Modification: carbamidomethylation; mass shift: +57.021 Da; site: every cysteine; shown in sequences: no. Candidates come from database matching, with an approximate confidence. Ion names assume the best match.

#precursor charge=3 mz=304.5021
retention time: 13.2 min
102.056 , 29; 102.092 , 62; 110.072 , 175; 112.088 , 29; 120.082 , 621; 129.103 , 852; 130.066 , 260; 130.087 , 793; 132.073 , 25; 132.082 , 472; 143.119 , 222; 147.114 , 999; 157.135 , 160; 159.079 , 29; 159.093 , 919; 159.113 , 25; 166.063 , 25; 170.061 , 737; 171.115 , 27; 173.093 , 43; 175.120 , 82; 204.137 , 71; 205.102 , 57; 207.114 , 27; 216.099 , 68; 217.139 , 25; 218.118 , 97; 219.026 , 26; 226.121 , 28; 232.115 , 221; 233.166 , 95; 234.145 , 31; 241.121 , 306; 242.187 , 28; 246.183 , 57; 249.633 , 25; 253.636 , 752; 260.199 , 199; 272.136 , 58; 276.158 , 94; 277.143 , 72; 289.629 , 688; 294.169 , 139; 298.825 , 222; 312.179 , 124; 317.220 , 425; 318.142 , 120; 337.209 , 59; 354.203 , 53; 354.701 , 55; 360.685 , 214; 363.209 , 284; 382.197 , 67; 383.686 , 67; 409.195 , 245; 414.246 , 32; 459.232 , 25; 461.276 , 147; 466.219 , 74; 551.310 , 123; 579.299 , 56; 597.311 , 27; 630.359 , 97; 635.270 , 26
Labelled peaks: 110.072 immonium H, 112.088 immonium R-17, 129.103 y1-18, 130.087 y1-17, 143.119 internal-GI-28, 147.114 y1, 159.093 immonium W, 159.113 y3^2, 171.115 internal-GI, 232.115 b3-17^2, 242.187 y2-18, 260.199 y2, 272.136 internal-RN[Deamidated], 289.629 b4-17^2, 294.169 internal-HR, 298.825 p-17^3, 317.220 y3, 318.142 b5-17^2, 363.209 y6^2, 409.195 internal-HRN[Deamidated], 466.219 internal-HRN[Deamidated]G, 635.270 b5-17
Proposed peptide: WHRN[Deamidated]GIK
Probability correct: 95%
Not ruled out: none close
Elemental formula: C41H62N14O10 | Calculated mass: 910.4773 Da | Matched intensity: 55% | Cleavages seen: 4 of 6 | Source protein: Large ribosomal subunit protein eL29 (RPL29, P47914) | Species: Homo sapiens | Neutral mass: 910.484 Da

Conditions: Organism: Homo sapiens. Sample conditions: method: Q Exactive, LC-MS/MS. The digestion used trypsin. Fragmentation mode: HCD.